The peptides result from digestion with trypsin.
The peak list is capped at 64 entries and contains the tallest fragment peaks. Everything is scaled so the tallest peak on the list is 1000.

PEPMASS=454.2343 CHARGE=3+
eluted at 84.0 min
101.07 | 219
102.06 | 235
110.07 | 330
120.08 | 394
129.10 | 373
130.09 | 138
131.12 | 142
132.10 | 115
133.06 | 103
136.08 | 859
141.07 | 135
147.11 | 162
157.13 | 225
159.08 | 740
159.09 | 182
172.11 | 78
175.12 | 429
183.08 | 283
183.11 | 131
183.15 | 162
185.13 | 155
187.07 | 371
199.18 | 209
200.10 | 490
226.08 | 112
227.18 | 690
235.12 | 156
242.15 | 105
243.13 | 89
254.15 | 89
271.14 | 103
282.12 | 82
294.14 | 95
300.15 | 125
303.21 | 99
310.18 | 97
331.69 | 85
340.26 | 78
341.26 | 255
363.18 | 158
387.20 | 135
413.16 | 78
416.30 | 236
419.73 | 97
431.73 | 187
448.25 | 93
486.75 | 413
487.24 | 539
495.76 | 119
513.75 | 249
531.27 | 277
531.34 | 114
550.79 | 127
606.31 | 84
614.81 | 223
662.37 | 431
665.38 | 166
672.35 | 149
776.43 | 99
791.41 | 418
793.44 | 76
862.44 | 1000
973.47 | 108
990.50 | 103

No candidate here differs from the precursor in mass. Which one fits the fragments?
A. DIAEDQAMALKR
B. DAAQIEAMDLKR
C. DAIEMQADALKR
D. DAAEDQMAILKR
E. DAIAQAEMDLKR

Candidate E, DAIAQAEMDLKR.

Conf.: 99%
Fragment matches:
  101.07 imm(Q)
  102.06 imm(E)
  157.13 internal AI-CO
  159.08 a2
  172.11 internal AQ-CO
  175.12 y1
  185.13 internal AI
  187.07 b2
  200.10 internal AQ
  271.14 internal AQA
  300.15 b3
  303.21 y2
  331.69 y5 2+
  387.20 y6-H2O 2+
  416.30 y3
  431.73 y7 2+
  486.75 y8-H2O 2+
  487.24 y8-NH3 2+
  495.76 y8 2+
  531.27 y9 2+
  614.81 y11-NH3 2+
  662.37 y5
  791.41 y6
  862.44 y7
  973.47 y8-NH3
  990.50 y8